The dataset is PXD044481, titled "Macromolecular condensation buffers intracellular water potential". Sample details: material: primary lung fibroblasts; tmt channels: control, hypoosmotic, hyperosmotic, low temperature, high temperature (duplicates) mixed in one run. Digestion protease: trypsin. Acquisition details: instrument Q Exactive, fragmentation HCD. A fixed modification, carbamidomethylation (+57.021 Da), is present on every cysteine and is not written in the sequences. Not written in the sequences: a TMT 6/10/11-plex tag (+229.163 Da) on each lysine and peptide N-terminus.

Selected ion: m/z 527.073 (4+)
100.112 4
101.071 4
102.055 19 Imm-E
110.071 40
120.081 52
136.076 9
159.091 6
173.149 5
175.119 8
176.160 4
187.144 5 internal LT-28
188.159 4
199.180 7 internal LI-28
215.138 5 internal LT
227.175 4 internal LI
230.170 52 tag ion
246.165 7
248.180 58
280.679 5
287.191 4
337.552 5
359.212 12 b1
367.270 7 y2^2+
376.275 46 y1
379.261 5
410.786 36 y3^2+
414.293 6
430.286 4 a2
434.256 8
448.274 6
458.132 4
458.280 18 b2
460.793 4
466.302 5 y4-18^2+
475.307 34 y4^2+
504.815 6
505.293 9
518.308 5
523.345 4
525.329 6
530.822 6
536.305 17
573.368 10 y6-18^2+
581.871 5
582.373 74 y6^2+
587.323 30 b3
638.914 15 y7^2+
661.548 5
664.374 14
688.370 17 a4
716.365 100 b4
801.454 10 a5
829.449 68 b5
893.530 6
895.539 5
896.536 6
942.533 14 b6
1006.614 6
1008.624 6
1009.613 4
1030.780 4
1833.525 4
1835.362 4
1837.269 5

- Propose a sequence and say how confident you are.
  {"EVEELILTESKK": 0.99}